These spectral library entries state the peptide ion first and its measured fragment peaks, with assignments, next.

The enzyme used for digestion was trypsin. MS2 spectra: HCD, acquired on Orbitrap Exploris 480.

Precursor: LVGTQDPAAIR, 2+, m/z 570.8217
101.071 / 5 [immonium Q]
120.081 / 4
129.102 / 12
131.081 / 2 [int GT-CO]
136.075 / 3
141.066 / 2 [int GT-H2O]
147.112 / 3
159.076 / 4 [int GT]
175.119 / 9 [y1]
185.164 / 78 [a2]
213.159 / 28 [b2]
230.114 / 2 [int TQ]
244.092 / 3 [int QD]
269.124 / 3
270.181 / 5 [b3]
278.113 / 4
288.202 / 5 [y2]
294.181 / 5
353.218 / 2 [b4-H2O]
359.240 / 2 [y3]
371.229 / 2 [b4]
384.149 / 2
385.710 / 3 [y7++]
402.161 / 3 [int GTQD]
455.740 / 9 [y9-H2O++]
505.274 / 6 [y10-H2O++]
514.279 / 3 [y10++]
519.271 / 2
527.329 / 57 [y5]
538.302 / 2
561.821 / 2 [precursor-H2O++]
585.318 / 4
642.356 / 20 [y6]
753.390 / 3 [y7-NH3]
770.414 / 20 [y7]
871.460 / 8 [y8]
899.517 / 3
910.472 / 7 [y9-H2O]
928.483 / 100 [y9]
1027.554 / 5 [y10]
Posterior probability: 99%